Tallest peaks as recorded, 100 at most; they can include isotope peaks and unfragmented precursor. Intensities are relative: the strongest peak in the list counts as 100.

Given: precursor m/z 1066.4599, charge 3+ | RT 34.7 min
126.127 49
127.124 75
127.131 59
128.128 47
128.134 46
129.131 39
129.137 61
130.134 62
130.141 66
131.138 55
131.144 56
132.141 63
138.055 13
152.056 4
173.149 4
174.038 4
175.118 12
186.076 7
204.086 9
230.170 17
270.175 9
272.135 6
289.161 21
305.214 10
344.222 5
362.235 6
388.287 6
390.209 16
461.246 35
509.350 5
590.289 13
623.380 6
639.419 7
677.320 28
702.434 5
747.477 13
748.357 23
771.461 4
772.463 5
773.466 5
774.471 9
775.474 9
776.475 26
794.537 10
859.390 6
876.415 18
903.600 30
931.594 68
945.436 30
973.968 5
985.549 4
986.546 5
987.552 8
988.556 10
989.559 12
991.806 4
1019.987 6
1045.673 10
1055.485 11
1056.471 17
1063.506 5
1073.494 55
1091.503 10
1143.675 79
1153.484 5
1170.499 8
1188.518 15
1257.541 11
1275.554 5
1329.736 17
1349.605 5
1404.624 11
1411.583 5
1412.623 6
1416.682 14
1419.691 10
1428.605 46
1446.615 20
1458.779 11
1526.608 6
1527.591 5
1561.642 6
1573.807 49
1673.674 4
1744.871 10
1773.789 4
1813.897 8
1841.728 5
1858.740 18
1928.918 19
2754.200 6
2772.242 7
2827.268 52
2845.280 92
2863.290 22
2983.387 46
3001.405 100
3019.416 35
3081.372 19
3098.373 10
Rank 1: [TMTpro]-GK[TMTpro]HPDGEEDGNS[Phospho]DQS[Phospho]QASEATGGR
Chance of being right: 0.99
Mods: a TMTpro tag on the N-terminus, a TMTpro tag on K2, phosphorylation on S12 and phosphorylation on S15; Calculated monoisotopic mass: 3196.3593 Da; Error: -0.4 ppm; Share of listed intensity explained: 60%; Bond coverage: 16 of 23; Source protein: Melanoma-associated antigen D1 (Maged2, Q9ER67); Protein positions: 180-203; Observed mass: 3196.358 Da
Labelled peaks: 1143.68: b5, 127.12: reporter ion, 931.59: b3, 130.14: reporter ion, 132.14: reporter ion, 130.13: reporter ion, 129.14: reporter ion, 127.13: reporter ion, 131.14: reporter ion, 1073.49: y11-H3PO4, 131.14: reporter ion, 126.13: reporter ion, 1573.81: b9, 128.13: reporter ion, 128.13: reporter ion, 129.13: reporter ion, 461.25: y5, 903.60: a3, 945.44: y10-H3PO4, 677.32: y7, 748.36: y8, 289.16: y3, 1928.92: b13-H3PO4, 876.42: y9, 1329.74: b7, 390.21: y4, 1188.52: y12-H3PO4, 590.29: y6, 175.12: y1, 1458.78: b8, 1744.87: b11, 305.21: intact tag, 794.54: b2, 1813.90: b12-H3PO4, 859.39: y9-NH3, 362.24: b1, 272.14: y3-NH3

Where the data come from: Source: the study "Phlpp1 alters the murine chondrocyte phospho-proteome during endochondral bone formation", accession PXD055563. Derived from Mus musculus. Sample conditions: material: chondrocytes; extract: phosphopeptide enriched (Fe-NTA); fraction: 12. Proteins were cut into peptides with trypsin. The spectra were recorded on Orbitrap Fusion Lumos.